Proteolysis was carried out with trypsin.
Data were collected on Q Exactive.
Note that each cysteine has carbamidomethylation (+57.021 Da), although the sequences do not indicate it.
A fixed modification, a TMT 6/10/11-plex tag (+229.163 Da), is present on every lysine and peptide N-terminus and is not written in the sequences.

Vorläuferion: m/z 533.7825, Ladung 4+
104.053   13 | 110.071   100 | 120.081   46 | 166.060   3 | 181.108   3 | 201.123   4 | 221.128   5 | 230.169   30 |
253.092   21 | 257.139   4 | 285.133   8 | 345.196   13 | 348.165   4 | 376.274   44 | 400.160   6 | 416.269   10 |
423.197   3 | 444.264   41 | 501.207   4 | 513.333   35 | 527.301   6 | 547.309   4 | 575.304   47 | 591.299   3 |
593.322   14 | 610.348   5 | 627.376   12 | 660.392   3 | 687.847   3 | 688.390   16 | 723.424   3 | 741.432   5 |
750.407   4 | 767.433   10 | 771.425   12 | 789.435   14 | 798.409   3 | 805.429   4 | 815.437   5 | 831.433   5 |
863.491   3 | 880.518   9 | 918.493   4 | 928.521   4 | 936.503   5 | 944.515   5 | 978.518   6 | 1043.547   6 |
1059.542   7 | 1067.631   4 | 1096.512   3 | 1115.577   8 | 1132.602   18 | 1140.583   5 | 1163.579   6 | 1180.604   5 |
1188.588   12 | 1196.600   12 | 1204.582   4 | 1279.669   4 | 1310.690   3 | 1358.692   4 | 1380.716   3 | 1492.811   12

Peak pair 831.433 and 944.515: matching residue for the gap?
The spacing of 113.082 matches leucine or isoleucine (L/I), whose residue mass is 113.084.

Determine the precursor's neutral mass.
With 1.00728 as the proton mass, (m/z − 1.00728) × 4 = 2131.101 Da.

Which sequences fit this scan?
DVMITFHDLGM[Oxidation]NHK (0.99)

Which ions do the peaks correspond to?
Imm-H 110.071; b(3)+ 575.304; Imm-F 120.081; y(1)+ 376.274; b(2)+ 444.264; y(2)+ 513.333; cleaved tag 230.169; internal HD 253.092; y(8)-CH4SO+ 1132.602; b(4)+ 688.390; b(5)+ 789.435; Imm-M 104.053; b(1)+ 345.196; y(8)+ 1196.600; y(3)+ 627.376; b(8)+ 1188.588; b(5)-H2O+ 771.425; a(2)+ 416.269; y(5)-CH4SO+ 767.433; y(6)-CH4SO+ 880.518; internal FH 285.133; y(7)+ 1059.542; internal FHD 400.160; y(3)-NH3+ 610.348; y(6)+ 944.515; y(5)+ 831.433; b(6)+ 936.503; y(9)-CH4SO+ 1279.669; b(10)+ 1358.692; a(3)+ 547.309; b(6)-H2O+ 918.493; internal TFHD 501.207; internal FH-CO 257.139; a(4)+ 660.392; y(10)-CH4SO+ 1380.716; internal HDLG 423.197

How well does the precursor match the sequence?
Using the theoretical m/z of 533.7813, one obtains an error of +2.3 ppm.

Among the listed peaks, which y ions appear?
y1, y2, y3, y5, y6, y7 and y8.